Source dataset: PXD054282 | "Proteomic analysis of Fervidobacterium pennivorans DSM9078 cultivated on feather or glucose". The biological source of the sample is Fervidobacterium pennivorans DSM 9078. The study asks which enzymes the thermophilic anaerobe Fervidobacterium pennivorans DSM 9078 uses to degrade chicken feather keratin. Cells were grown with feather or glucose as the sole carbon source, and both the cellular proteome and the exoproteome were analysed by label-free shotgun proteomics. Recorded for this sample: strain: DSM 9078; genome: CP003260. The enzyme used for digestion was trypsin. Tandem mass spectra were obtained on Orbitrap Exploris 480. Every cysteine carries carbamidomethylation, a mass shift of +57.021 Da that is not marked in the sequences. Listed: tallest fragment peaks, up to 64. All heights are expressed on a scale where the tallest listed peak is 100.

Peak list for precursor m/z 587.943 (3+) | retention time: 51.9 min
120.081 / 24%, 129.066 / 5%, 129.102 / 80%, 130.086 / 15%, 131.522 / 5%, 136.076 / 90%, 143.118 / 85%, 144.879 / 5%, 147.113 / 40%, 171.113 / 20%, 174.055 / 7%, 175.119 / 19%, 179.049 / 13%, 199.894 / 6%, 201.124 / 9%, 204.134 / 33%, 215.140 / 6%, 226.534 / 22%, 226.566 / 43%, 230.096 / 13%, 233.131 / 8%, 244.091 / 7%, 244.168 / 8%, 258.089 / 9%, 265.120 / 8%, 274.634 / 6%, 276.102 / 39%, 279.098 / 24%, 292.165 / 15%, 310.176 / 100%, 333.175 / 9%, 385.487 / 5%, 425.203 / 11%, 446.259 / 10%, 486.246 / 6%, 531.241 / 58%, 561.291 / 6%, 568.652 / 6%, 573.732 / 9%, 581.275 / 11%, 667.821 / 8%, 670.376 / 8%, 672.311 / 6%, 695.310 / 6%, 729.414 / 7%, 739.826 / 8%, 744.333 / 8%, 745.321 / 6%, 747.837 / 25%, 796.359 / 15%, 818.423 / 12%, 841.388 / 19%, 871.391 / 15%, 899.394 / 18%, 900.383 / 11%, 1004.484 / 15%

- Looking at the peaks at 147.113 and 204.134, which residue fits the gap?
  Measured gap 57.021 versus residue mass 57.021: a match to glycine (G).

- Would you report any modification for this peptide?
  No, none to report.

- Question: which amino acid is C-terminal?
  Lysine, symbol K.

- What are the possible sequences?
  GLPCENCLKEDIEGK, probability 0.99

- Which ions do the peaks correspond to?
  147.113 → y1
204.134 → y2
333.175 → y3
446.259 → y4
561.291 → y5
818.423 → y7
667.821 → y11^2+
747.837 → y12^2+
796.359 → y13^2+
531.241 → y13^3+
171.113 → b2
129.102 → y1-18
130.086 → y1-17
672.311 → y6-18
143.118 → a2